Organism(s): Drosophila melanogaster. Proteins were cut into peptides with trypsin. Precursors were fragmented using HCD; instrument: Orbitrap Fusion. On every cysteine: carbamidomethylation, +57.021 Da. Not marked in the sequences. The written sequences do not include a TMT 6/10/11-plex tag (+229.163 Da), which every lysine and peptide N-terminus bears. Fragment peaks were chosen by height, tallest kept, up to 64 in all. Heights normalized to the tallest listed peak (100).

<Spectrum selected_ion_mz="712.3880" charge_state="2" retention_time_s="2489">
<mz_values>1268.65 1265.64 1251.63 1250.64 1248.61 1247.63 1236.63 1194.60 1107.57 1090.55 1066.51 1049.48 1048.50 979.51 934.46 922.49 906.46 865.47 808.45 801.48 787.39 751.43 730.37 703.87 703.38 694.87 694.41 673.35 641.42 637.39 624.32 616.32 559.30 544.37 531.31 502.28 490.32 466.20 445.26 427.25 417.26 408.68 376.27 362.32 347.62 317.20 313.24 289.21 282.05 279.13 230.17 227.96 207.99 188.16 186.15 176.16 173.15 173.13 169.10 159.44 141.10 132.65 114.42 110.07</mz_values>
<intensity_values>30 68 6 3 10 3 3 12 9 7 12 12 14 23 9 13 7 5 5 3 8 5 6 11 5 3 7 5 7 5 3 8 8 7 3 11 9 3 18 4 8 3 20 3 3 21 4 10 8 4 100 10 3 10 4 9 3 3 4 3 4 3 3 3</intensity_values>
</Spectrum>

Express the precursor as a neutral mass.
The value is 1422.761 Da, the product of (m/z − 1.00728) and 2.

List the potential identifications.
SQGGGGGGFNK - 0.99

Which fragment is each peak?
230.17 → tag ion
289.21 → a1
317.20 → b1
376.27 → y1
417.26 → a2
427.25 → b2-H2O
445.26 → b2
490.32 → y2
502.28 → b3
531.31 → a4
559.30 → b4
616.32 → b5
637.39 → y3
673.35 → b6
694.41 → y4
703.38 → parent-H2O++
703.87 → parent-NH3++
730.37 → b7
751.43 → y5
787.39 → b8
808.45 → y6
865.47 → y7
906.46 → a9
922.49 → y8
934.46 → b9
979.51 → y9
1048.50 → b10
1090.55 → y10-NH3
1107.57 → y10

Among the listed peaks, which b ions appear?
b1, b2, b3, b4, b5, b6, b7, b8, b9 and b10.

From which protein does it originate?
Heterogeneous nuclear ribonucleoprotein 87F (Hrb87F, P48810), residues 343 to 353.

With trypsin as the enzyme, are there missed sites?
No, none.